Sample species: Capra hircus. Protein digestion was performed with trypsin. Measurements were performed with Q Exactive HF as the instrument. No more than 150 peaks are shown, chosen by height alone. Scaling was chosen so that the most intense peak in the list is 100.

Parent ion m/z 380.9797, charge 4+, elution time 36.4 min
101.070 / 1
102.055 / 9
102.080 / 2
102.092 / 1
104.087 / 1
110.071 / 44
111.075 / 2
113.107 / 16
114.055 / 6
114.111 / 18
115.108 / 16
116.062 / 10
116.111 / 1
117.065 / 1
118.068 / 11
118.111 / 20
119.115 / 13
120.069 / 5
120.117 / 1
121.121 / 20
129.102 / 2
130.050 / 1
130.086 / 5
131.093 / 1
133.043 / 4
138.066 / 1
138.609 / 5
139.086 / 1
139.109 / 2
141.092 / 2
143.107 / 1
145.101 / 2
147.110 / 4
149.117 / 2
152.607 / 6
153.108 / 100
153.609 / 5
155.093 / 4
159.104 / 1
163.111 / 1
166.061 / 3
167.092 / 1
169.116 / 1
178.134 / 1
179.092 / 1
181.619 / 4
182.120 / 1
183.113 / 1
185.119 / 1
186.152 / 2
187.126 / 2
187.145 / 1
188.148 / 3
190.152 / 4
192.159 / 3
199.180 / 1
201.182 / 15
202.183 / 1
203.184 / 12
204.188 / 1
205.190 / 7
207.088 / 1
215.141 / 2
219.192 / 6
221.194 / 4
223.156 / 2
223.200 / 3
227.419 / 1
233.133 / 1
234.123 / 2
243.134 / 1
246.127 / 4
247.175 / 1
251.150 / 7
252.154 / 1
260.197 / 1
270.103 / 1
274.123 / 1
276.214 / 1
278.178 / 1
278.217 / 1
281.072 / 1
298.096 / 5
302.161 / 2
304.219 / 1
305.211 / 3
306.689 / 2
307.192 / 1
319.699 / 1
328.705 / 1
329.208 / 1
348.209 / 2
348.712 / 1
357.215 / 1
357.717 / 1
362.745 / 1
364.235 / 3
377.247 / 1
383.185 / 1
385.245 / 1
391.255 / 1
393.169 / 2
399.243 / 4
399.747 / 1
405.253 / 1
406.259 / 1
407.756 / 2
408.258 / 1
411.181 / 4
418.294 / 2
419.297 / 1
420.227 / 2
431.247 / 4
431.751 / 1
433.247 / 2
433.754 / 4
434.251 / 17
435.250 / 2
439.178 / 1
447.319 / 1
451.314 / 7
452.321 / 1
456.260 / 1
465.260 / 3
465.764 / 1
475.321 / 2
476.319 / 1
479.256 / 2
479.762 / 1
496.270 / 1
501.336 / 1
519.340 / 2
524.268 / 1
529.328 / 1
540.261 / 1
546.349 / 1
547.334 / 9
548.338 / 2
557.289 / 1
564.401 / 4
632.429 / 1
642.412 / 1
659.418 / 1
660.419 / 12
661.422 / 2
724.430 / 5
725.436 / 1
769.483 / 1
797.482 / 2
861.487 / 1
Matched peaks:
y(1) +K[+304.2054] 451.314
y(2) +L 564.401
y(3) +C[+57.0215] 724.430
y(4) +H 861.487
y(4)++ 431.247
b(1) +[+304.2054]-E 434.251
b(2) +I 547.334
b(3) +L 660.419
b(4) +H 797.482
b(4)++ 399.243
b(5)++ +C[+57.0215] 479.256
b(2)-H2O 529.328
b(3)-H2O 642.412
a(1) 406.259
a(2) 519.340
a(3) 632.429
a(4) 769.483
internal-ILH 364.235
internal-LHC[+57.0215] 411.181
immonium E 102.055
immonium H 110.071
immonium C(cam) 133.043
tag ion 305.211
tag reporter 113.107
tag reporter 114.111
tag reporter 115.108
tag reporter 116.111
tag reporter 118.111
tag reporter 119.115
tag reporter 120.117
tag reporter 121.121
immonium H M+1 111.075
b(4)++ M+1 399.747
y(4)++ M+1 431.751
b(1) M+1 435.250
y(1) M+1 452.321
b(5)++ M+1 479.762
b(2) M+1 548.338
b(3) M+1 661.422
y(3) M+1 725.436
Candidate sequences:
- [+304.2054]-EILHC[+57.0215]LK[+304.2054] 99%
Mods: an iTRAQ 8-plex tag on the N-terminus, carbamidomethylation on C5 and an iTRAQ 8-plex tag on K7; Elemental formula: C54[13C]14H117N17[15N]2O17S; Precursor error: -7.2 ppm; Intensity explained: 42%; Stretches of unproven order: none